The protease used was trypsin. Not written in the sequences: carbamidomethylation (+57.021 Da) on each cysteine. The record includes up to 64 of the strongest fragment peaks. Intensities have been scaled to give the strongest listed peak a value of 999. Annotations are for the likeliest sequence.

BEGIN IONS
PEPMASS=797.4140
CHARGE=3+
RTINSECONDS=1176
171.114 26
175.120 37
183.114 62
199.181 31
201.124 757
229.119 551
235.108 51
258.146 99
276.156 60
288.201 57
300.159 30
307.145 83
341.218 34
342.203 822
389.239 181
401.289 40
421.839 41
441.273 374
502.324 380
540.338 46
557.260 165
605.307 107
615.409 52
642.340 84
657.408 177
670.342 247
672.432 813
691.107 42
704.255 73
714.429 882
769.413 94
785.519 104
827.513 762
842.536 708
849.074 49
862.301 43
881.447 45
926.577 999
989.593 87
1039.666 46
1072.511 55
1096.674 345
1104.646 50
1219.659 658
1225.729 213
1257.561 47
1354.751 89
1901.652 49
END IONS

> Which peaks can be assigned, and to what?
342.203  b3
672.432  y6
201.124  a2
842.536  y8
1219.659  y11
229.119  b2
502.324  y4
441.273  b4
389.239  y3
785.519  y7
258.146  y2-H2O
276.156  y2
1072.511  b10
615.409  y5
540.338  b5
341.218  internal GLGI
171.114  internal GL

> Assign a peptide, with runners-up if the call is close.
DLIVVSNNCGVDDFGLGILLEK
Confidence in the match: 99%

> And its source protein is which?
Succinyl-CoA:3-ketoacid coenzyme A transferase subunit A (scoA, P56006, Helicobacter pylori), residues 46 to 67.

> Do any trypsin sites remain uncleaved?
None.

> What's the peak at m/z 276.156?
For m/z 276.156, the assignment is y2: the last 2 residues (EK), charge 1+.

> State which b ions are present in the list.
b2, b3, b4, b5 and b10.